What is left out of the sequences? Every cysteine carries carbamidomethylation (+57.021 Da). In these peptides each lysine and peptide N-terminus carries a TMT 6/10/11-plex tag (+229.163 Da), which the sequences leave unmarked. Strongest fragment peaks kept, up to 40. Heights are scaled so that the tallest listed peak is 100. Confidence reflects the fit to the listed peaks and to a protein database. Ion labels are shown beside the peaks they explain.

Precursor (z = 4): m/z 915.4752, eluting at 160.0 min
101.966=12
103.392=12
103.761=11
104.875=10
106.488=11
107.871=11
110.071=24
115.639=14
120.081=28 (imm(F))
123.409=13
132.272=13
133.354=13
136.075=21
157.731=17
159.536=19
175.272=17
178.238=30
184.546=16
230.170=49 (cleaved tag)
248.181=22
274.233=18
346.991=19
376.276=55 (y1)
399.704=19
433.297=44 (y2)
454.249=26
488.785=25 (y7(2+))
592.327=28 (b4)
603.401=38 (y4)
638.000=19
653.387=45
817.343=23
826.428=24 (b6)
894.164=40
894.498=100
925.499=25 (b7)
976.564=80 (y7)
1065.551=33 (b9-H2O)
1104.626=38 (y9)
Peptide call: SAFGFSVASIGDINQDGFQDVAVGAPFEGLGK
Match probability: 90%
Monoisotopic mass: 3657.8721 Da | Bonds covered: 8 of 31 | Source protein: Integrin subunit alpha 3 (ITGA3, A0ABI7Z194) | Taxon: Felis catus | Observed mass: 3657.872 Da | Order not fixed by the main ion series: S1-G4, F5-S6, A8-V23, G24-A25, P26-E28, G29-L30

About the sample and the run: The biological source of the sample is Felis catus. The sample: material: kidney medulla. Enzymatic digestion was performed using trypsin. These spectra were measured on Orbitrap Fusion Lumos.